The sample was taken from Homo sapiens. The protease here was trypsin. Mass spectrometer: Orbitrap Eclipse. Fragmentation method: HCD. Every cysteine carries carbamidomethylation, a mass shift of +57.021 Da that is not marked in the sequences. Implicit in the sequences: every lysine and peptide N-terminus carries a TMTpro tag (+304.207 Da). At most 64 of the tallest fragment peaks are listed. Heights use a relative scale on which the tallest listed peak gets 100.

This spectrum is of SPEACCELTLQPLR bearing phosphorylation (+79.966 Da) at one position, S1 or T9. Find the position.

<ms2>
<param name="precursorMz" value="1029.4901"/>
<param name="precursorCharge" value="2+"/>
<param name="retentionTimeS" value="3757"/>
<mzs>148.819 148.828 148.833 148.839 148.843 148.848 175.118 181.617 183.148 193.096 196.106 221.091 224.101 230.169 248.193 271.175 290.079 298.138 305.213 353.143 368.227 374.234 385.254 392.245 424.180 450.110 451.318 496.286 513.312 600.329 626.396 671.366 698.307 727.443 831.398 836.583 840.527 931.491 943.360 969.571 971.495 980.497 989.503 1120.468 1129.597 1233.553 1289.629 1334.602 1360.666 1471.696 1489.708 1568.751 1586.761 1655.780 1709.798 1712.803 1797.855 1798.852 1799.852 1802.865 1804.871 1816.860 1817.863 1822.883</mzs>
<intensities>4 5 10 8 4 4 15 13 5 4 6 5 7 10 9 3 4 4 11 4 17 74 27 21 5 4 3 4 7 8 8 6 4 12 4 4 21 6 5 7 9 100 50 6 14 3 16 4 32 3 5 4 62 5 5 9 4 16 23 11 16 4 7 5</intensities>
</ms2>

Compatible with y(7) at 840.527, y(11) at 1360.666 and y(13) at 1586.761: S1. Not compatible: T9. S1 bears the modification, and the peptide is S(+79.97)PEACCELTLQPLR.

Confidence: 0.99
Assigned peaks: 175.118 y(1), 271.175 y(2)-NH3, 290.079 internal CE, 298.138 internal PEA, 305.213 tag ion, 368.227 y(3)-NH3, 385.254 y(3), 450.110 internal CCE, 496.286 y(4)-NH3, 513.312 y(4), 600.329 b(3)-H3PO4, 626.396 y(5), 671.366 b(4)-H3PO4, 698.307 b(3), 727.443 y(6), 831.398 b(5)-H3PO4, 840.527 y(7), 969.571 y(8), 980.497 precursor-H3PO4++, 1120.468 b(7)-H3PO4, 1129.597 y(9), 1233.553 b(8)-H3PO4, 1289.629 y(10), 1334.602 b(9)-H3PO4, 1360.666 y(11), 1471.696 y(12)-H2O, 1489.708 y(12), 1568.751 y(13)-H2O, 1586.761 y(13)